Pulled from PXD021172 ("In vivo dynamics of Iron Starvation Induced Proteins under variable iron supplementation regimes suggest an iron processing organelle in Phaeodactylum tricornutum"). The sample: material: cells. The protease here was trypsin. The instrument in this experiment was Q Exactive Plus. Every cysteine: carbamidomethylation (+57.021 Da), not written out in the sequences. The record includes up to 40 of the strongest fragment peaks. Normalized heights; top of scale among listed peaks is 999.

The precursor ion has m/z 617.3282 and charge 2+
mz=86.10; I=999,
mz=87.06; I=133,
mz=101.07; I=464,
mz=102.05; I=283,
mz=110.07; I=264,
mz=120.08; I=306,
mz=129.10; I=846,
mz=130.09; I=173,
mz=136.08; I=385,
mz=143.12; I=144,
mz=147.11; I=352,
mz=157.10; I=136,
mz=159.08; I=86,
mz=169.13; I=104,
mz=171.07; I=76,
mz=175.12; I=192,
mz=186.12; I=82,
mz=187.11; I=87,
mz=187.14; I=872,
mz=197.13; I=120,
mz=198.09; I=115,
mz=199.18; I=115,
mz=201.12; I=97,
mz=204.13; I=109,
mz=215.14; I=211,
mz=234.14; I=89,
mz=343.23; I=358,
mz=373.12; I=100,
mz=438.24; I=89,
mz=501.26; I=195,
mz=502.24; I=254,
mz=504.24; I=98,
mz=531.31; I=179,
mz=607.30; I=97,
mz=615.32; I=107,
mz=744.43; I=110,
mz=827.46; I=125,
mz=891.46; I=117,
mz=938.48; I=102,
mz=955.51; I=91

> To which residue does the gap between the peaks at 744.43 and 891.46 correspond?
The spacing of 147.03 matches methionine (M) with oxidation, whose residue mass is 147.04.

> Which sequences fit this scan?
TLQM(+15.99)NVSTPVK, 99%

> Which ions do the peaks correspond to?
86.10 = Imm-L/I; 87.06 = Imm-N; 101.07 = Imm-Q; 129.10 = y1-18; 130.09 = y1-17; 147.11 = y1; 187.11 = internal VS; 187.14 = a2; 197.13 = b2-18; 215.14 = b2; 343.23 = y3; 501.26 = y9-18^2+; 531.31 = y5; 744.43 = y7; 827.46 = y8-64; 891.46 = y8

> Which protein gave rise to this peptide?
Mitochondrial carrier protein (PHATRDRAFT_39648, B7G988), residues 126 to 136.

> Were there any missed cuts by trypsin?
No, none.

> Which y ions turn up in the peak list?
y1, y3, y5, y7 and y8.

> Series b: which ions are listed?
b2.